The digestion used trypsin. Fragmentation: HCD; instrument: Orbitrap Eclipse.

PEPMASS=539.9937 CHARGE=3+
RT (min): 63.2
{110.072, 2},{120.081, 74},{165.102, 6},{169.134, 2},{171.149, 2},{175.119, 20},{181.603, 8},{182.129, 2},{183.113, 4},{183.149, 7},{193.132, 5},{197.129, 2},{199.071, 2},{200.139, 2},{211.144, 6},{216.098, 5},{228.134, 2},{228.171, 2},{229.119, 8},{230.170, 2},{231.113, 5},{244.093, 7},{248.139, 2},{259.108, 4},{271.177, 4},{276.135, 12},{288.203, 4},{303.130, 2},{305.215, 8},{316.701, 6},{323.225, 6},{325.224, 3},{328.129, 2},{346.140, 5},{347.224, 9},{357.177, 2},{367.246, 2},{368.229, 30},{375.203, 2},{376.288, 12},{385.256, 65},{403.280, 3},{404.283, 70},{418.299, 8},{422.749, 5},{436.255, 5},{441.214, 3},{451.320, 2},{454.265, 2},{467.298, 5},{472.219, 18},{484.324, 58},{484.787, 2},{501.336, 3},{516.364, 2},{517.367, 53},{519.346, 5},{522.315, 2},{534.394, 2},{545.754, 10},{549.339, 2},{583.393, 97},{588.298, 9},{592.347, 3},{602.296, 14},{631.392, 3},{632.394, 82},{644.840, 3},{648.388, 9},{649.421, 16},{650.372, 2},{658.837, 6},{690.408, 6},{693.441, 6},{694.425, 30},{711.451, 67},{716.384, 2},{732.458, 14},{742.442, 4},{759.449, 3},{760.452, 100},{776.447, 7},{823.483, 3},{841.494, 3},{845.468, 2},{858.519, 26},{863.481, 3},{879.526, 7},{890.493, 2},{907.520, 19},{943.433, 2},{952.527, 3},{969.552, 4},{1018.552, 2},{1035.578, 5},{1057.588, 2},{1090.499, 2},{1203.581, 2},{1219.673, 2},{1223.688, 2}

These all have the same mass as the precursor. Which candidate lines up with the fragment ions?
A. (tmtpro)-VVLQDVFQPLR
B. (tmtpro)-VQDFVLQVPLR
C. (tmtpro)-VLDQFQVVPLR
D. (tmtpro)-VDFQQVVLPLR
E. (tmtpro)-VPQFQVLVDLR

Option C. b and y ion matches: 6 for A, 6 for B, 14 for C, 5 for D and 5 for E.

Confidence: high
Labelled peaks:
760.452  b4
583.393  y5
632.394  b3
120.081  imm. F
404.283  b1
711.451  y6
385.256  y3
484.324  y4
517.367  b2
368.229  y3-NH3
694.425  y6-NH3
858.519  y7
175.119  y1
907.520  b5
732.458  a4
276.135  int QF
376.288  a1
305.215  cleaved tag
229.119  int LD
244.093  int DQ
183.149  int PL-CO
879.526  a5
211.144  int PL
1035.578  b6
193.132  y3++
216.098  int DQ-CO
467.298  y4-NH3
271.177  y2-NH3
742.442  b4-H2O
288.203  y2
969.552  y8-NH3
841.494  y7-NH3
357.177  int LDQ
228.134  int QV
890.493  b5-NH3
1018.552  b6-NH3
375.203  int FQV
197.129  int VP
367.246  y3-H2O
200.139  int QV-CO
248.139  int QF-CO
169.134  int VP-CO